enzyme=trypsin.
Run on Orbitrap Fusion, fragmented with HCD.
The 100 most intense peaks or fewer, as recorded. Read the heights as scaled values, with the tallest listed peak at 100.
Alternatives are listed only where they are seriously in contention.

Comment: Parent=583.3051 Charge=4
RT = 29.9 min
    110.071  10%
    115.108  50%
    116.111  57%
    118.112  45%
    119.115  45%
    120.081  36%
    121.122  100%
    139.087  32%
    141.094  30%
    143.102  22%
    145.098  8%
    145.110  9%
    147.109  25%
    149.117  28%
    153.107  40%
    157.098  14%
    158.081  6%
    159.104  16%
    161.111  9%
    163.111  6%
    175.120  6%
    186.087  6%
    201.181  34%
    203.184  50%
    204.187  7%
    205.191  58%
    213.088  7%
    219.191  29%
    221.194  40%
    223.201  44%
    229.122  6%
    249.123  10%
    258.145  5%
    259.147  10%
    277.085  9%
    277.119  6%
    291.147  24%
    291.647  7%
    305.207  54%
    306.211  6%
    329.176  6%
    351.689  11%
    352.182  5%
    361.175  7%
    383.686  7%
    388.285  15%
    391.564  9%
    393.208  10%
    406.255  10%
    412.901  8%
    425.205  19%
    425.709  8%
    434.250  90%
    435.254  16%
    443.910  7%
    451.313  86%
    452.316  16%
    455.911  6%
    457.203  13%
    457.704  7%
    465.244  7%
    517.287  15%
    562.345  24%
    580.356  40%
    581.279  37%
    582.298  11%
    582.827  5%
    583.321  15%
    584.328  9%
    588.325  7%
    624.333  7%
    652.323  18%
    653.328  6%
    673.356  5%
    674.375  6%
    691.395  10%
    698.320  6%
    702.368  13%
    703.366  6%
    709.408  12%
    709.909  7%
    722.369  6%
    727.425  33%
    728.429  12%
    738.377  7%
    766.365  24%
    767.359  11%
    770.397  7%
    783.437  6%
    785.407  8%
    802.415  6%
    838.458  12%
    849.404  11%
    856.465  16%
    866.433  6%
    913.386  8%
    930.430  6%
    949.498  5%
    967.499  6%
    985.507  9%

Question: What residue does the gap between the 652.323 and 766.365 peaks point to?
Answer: Here the gap is 114.042, a match for asparagine (N) with its residue mass of 114.043.

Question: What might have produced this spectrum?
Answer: [+304.2054]-EM[+15.9949]ANM[+15.9949]K[+304.2054]EEFEK[+304.2054]
Estimated confidence: very high, 99%

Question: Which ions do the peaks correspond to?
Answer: 115.108 reporter ion | 116.111 reporter ion | 118.112 reporter ion | 119.115 reporter ion | 121.122 reporter ion | 406.255 a1 | 434.250 b1 | 435.254 b1 isotope | 451.313 y1 | 452.316 y1 isotope | 517.287 b2-CH4SO | 562.345 y2-H2O | 580.356 y2 | 588.325 b3-CH4SO | 624.333 a3 | 652.323 b3 | 653.328 b3 isotope | 673.356 b6^2 | 702.368 b4-CH4SO | 703.366 b4-CH4SO isotope | 709.408 y6^2 | 709.909 y6^2 isotope | 727.425 y3 | 728.429 y3 isotope | 766.365 b4 | 838.458 y4-H2O | 849.404 b5-CH4SO | 856.465 y4 | 967.499 y5-H2O | 985.507 y5

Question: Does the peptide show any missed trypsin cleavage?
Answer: 1 left uncut: after K6.